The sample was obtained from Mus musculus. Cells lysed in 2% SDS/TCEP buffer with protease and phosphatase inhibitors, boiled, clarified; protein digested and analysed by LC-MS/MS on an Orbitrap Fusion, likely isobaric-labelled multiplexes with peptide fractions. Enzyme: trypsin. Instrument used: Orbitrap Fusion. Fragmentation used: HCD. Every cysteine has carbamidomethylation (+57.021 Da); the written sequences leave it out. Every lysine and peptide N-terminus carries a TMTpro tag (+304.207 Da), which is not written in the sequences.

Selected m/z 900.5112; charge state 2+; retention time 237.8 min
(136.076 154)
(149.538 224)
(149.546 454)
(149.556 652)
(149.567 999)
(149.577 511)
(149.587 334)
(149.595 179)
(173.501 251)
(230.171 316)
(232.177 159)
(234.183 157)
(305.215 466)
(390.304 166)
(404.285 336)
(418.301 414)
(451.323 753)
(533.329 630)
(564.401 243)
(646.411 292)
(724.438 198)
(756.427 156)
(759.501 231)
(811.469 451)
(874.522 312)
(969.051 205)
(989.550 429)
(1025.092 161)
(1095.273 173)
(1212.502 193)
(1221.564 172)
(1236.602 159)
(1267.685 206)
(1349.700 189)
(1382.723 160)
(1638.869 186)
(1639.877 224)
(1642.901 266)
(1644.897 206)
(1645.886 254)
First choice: IDLLDDSCIK
Estimated confidence: secure
PTMs: only the fixed ones | Elemental formula: C66[13C]14H136N14[15N]4O25S | Monoisotopic mass: 1798.9996 Da | Precursor error: +4.6 ppm | From protein: Ras-related protein Rab-23 (Rab23, P35288) | Species: Mus musculus | Measured neutral mass: 1799.008 Da | Order not shown by the fragments: none
Annotation: 451.323 (y1), 564.401 (y2), 724.438 (y3), 811.469 (y4), 1267.685 (y8), 1382.723 (y9), 418.301 (b1), 533.329 (b2), 646.411 (b3), 759.501 (b4), 874.522 (b5), 989.550 (b6), 1236.602 (b8), 1349.700 (b9), 390.304 (a1), 305.215 (tag ion)